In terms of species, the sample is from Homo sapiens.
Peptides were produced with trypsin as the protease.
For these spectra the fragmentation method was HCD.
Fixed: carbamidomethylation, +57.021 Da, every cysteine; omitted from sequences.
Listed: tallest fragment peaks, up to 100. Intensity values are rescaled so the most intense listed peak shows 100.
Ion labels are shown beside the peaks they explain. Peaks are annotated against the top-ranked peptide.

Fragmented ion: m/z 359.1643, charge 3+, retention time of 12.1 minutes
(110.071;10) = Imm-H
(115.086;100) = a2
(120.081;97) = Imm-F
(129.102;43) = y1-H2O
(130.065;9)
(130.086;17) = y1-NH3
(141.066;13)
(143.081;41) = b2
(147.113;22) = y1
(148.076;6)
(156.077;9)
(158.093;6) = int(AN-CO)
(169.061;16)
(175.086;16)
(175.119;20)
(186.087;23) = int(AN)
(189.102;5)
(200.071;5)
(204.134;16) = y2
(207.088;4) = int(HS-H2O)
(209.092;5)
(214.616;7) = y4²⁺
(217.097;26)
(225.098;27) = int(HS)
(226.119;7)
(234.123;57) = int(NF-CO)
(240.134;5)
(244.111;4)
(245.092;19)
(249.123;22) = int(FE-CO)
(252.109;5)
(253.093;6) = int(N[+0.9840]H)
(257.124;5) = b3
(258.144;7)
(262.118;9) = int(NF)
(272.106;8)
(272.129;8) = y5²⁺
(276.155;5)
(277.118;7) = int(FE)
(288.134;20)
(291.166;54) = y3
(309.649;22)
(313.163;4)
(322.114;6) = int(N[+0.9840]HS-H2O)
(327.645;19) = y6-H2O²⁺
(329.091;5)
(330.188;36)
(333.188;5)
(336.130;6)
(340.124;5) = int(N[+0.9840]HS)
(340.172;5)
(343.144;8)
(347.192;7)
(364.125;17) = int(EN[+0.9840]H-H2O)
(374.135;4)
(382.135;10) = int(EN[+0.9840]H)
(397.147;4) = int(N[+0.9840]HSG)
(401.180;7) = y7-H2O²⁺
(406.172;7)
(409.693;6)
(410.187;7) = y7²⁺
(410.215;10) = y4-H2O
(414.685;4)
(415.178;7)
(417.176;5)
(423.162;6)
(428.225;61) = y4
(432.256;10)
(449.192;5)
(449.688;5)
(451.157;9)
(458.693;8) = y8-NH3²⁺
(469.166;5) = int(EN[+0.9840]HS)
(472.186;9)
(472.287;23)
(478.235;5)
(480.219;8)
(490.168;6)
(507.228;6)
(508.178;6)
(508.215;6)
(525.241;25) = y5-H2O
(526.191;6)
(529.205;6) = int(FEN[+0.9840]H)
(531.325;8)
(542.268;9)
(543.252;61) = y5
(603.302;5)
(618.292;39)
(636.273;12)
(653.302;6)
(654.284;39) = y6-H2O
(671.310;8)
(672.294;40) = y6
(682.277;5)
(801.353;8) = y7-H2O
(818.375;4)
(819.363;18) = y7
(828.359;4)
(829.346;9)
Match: AANFEN[+0.9840]HSGK (prob. 99%)
Mods: deamidation on N6
Formula: C45H66N14O17
Calculated monoisotopic mass: 1074.4730 Da
Precursor mass error: -1.8 ppm
Protein: Vinculin (VCL, P18206)
Protein positions: 630-639
Observed mass: 1074.471 Da